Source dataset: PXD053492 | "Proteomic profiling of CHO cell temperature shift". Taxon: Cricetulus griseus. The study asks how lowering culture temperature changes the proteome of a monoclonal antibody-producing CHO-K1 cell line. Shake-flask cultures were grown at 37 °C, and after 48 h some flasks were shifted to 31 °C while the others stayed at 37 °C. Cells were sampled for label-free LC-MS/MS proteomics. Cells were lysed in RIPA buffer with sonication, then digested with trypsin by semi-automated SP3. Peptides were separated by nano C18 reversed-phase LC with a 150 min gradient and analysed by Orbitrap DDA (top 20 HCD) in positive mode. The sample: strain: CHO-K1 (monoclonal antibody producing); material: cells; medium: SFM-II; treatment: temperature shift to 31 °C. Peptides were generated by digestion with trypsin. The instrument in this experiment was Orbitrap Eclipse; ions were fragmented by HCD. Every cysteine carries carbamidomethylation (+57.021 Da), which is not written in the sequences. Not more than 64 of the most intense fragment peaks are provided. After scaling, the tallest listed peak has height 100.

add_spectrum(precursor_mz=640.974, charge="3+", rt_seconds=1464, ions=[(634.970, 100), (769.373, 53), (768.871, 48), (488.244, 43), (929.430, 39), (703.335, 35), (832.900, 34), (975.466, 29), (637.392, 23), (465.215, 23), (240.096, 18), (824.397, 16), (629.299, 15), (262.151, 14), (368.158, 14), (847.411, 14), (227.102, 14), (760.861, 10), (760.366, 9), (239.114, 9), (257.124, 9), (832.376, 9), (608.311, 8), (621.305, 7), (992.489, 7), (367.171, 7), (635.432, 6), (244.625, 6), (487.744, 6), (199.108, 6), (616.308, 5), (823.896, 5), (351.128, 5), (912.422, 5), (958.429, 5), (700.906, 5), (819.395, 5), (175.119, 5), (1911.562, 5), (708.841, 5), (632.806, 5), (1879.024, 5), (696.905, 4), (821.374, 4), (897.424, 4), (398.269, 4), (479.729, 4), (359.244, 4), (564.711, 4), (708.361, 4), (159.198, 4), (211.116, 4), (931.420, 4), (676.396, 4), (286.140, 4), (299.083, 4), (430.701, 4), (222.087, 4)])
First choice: QQQPRPEQPESQPESR (firm, 99%)
Modified residues: none
Chemical formula: C78H125N27O30
Backbone bonds with an ion: 9 of 15
Observed mass: 1919.900 Da
Order taken from the database: P4-Q8, P13-E14
Assignments: 175.119 y1 | 199.108 int. PE-28 | 227.102 int. PE | 239.114 b2-18 | 240.096 b2-17 | 244.625 y4^2 | 257.124 b2 | 262.151 y2 | 367.171 b3-18 | 368.158 b3-17 | 465.215 y8^2 | 487.744 b8-18^2 | 488.244 y4 | 608.311 int. PRPEQ | 616.308 y5 | 621.305 b5-17 | 634.970 parent-18^3 | 703.335 y6 | 760.366 y13-17^2 | 760.861 y13-17^2+i | 768.871 y13^2 | 769.373 y13^2+i | 821.374 b14-18^2 | 823.896 y14-18^2 | 824.397 y14-17^2 | 832.376 y7 | 832.900 y14^2 | 847.411 b7-17 | 929.430 y8 | 975.466 b8-17 | 992.489 b8